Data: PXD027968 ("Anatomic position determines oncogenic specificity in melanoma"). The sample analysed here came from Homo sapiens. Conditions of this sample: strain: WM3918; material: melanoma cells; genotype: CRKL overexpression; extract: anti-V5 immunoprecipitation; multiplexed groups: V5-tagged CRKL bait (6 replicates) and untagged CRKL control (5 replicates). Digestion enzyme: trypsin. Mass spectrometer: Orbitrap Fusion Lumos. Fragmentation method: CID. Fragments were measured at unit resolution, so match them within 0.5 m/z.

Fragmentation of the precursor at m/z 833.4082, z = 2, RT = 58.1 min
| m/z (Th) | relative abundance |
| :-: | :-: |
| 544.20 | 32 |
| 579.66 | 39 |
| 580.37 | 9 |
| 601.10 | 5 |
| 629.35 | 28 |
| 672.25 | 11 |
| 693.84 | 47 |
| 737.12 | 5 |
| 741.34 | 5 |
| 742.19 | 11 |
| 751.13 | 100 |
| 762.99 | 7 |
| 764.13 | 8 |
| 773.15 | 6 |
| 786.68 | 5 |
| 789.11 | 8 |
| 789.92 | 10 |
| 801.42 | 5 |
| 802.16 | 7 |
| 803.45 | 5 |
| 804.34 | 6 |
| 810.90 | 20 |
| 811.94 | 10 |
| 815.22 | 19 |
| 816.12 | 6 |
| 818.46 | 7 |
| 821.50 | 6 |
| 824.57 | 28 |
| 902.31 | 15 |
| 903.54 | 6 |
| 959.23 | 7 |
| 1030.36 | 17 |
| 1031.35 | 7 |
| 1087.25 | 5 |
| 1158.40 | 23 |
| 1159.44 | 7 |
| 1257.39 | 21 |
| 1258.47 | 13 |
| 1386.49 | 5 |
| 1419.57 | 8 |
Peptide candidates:
* (tmt)-HSFATEGAGAVENF (0.99)
Modified residues: a TMT 6/10/11-plex tag on the N-terminus
Intensity explained: 72%
Cleavages seen: 11 of 13
Residues whose order the peaks leave open: H1-F3
Peak labels:
- b13++, 751.13
- b12++, 693.84
- b10++, 579.66
- b9++, 544.20
- b11++, 629.35
- prec-H2O++, 824.57
- b10, 1158.40
- b11, 1257.39
- b8, 1030.36
- b6, 902.31
- b11 M+1, 1258.47
- b4, 672.25
- y8, 764.13
- b8 M+1, 1031.35
- b10 M+1, 1159.44
- b7, 959.23
- b5, 773.15
- b3, 601.10
- b12, 1386.49
- b9, 1087.25